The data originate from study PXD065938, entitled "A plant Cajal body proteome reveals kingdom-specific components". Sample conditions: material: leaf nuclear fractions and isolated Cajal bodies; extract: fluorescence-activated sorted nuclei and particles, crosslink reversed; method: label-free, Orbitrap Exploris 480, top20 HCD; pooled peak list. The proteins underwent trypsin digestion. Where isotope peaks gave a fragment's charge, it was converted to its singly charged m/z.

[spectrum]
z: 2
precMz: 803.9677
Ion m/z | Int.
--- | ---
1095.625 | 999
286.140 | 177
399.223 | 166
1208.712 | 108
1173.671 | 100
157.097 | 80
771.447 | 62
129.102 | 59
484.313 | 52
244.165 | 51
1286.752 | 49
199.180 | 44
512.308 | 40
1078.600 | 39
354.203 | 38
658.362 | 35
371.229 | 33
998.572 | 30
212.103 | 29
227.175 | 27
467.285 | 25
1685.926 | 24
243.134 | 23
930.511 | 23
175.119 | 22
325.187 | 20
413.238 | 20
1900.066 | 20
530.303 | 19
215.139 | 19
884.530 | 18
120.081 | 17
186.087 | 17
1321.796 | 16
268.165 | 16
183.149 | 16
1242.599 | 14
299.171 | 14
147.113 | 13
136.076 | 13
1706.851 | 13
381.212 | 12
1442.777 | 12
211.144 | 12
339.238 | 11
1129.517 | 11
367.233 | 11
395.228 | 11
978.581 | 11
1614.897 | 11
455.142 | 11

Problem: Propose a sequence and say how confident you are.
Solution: GVELLPNILQQQVR
Est. probability: 0.99

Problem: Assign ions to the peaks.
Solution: a2 129.102, b2 157.097, y1 175.119, int(LP-28) 183.149, int(LL-28) 199.180, int(LP) 211.144, int(PN) 212.103, int(EL-28) 215.139, int(LL) 227.175, int(EL) 243.134, b3 286.140, int(LPN) 325.187, a4 371.229, b4-18 381.212, b4 399.223, a5 484.313, b5 512.308, y4 530.303, y5 658.362, y6 771.447, y7 884.530, y8 998.572, y9-17 1078.600, y9 1095.625, y10 1208.712, y11 1321.796

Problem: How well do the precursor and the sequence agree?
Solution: From the calculated m/z, 803.9674, an error of +0.4 ppm follows.

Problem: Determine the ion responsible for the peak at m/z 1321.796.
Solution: At m/z 1321.796: y11, corresponding to the last 11 residues (LLPNILQQQVR), charge 1+.

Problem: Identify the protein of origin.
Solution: E3 ubiquitin-protein ligase HOS1 (LOC104217582, A0A1U7VW42, Nicotiana sylvestris), residues 677 to 690; the same sequence is also encoded elsewhere (other genes: 6).

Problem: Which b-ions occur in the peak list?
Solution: b2, b3, b4 and b5.